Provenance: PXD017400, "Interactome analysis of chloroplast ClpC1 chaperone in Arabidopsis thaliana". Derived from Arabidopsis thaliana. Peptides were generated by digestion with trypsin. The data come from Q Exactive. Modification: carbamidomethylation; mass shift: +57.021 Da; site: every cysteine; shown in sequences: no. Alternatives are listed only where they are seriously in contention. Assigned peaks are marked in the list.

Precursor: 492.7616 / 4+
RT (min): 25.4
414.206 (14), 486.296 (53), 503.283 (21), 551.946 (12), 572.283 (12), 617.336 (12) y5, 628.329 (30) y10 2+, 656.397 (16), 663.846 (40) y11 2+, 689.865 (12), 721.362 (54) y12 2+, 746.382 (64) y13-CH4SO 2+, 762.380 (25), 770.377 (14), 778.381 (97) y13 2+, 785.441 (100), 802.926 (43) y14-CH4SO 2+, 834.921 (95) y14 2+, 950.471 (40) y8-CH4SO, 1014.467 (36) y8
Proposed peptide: ISVLNDALKSM(ox)YNAEKR [90%]
Mods: oxidation on M11 | Calculated mass: 1967.0146 Da | Error: +1.4 ppm | Cleavages seen: 7 of 16 | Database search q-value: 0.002 | Source protein: Small ribosomal subunit protein uS8z/uS8w (RPS15AA, P42798) | Location: 4-20 | Protein's organism: Arabidopsis thaliana | Neutral mass: 1967.017 Da | Residues the ladder does not order: I1-V3, L8-K9, S10-Y12, N13-R17